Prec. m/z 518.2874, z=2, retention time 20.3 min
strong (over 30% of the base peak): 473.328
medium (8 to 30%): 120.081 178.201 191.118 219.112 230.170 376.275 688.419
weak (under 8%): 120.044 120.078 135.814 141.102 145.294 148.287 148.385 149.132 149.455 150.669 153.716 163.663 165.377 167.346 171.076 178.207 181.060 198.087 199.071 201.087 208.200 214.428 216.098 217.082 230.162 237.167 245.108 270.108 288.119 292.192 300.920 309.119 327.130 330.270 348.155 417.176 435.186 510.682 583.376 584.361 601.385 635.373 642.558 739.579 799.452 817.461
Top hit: FAESQPK[+229.1629], 98%
Share of listed intensity explained: 78%
Organism: Mus musculus
Peaks accounted for: [(473.33, "y2"), (219.11, "b2"), (120.08, "Imm-F"), (191.12, "a2"), (376.28, "y1"), (688.42, "y4"), (230.17, "whole tag"), (584.36, "y3-NH3"), (216.10, "internal-SQ"), (817.46, "y5"), (201.09, "internal-AE"), (198.09, "internal-SQ-H2O"), (199.07, "internal-ES-H2O"), (348.16, "b3"), (270.11, "internal-AES-H2O"), (288.12, "internal-AES"), (435.19, "b4"), (583.38, "y3-H2O"), (799.45, "y5-H2O"), (601.39, "y3"), (217.08, "internal-ES"), (417.18, "b4-H2O")]

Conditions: Taxonomy: Mus musculus. The sample: run type: fraction series; material: liver; genotype: Hlcs floxed; time: 24 h fasted; tmt mix: eGFP-injected control and iCre-injected Hlcs liver knockout; fraction: 9. Digestion enzyme: trypsin. Fragmentation: HCD; instrument: Orbitrap Fusion Lumos.